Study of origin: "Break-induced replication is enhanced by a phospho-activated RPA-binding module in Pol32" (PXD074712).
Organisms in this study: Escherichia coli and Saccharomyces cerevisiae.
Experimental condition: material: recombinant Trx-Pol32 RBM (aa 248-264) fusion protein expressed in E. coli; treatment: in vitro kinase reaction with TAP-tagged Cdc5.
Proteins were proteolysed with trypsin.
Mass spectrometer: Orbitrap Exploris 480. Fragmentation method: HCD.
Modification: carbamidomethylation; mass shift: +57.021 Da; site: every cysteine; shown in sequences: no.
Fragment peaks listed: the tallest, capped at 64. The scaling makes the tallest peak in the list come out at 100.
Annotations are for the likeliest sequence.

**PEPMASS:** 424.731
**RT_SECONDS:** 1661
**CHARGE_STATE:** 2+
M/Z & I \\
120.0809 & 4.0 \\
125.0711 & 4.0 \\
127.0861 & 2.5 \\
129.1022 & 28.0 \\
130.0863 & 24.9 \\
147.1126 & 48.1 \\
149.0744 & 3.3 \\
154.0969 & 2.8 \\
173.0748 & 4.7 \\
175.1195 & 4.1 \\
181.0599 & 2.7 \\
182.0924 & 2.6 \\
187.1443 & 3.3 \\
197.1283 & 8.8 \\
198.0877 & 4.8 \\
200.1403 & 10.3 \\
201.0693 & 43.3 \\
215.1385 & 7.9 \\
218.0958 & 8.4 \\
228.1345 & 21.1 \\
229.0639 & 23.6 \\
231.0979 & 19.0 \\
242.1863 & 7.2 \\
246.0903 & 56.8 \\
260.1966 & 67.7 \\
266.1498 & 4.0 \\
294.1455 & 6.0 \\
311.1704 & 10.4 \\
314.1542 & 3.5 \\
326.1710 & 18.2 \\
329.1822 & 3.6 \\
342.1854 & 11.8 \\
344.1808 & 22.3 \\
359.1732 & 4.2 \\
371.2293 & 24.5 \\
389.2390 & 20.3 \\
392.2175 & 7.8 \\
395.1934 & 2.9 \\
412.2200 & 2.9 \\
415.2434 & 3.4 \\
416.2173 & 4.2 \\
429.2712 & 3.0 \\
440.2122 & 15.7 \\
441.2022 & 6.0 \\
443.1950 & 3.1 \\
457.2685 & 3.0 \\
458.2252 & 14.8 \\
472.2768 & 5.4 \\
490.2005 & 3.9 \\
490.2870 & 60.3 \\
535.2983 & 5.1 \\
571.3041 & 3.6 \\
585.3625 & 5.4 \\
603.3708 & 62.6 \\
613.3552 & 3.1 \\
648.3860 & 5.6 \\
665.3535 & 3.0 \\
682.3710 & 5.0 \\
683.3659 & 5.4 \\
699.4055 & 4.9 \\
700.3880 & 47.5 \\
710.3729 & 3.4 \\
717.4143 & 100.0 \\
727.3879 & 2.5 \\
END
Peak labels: 129.1022 [y1-18] | 130.0863 [y1-17] | 147.1126 [y1] | 187.1443 [internal LT-28] | 197.1283 [internal LT-18] | 200.1403 [internal NL-28] | 215.1385 [internal LT] | 218.0958 [a2] | 228.1345 [internal NL] | 229.0639 [b2-17] | 231.0979 [internal TE] | 242.1863 [y2-18] | 246.0903 [b2] | 260.1966 [y2] | 311.1704 [internal NLT-18] | 326.1710 [internal LTE-18] | 329.1822 [internal NLT] | 344.1808 [internal LTE] | 359.1732 [b3] | 371.2293 [y3-18] | 389.2390 [y3] | 416.2173 [parent-17(2+)] | 443.1950 [b4-17] | 457.2685 [internal LTEL] | 458.2252 [internal NLTE] | 472.2768 [y4-18] | 490.2870 [y4] | 585.3625 [y5-18] | 603.3708 [y5] | 699.4055 [y6-18] | 700.3880 [y6-17] | 717.4143 [y6]
Leading candidate: MNLTELK
Certainty: very high, 98%
Modifications: none
Monoisotopic mass: 847.4473 Da
Observed mass: 847.447 Da
Order not fixed by the main ion series: none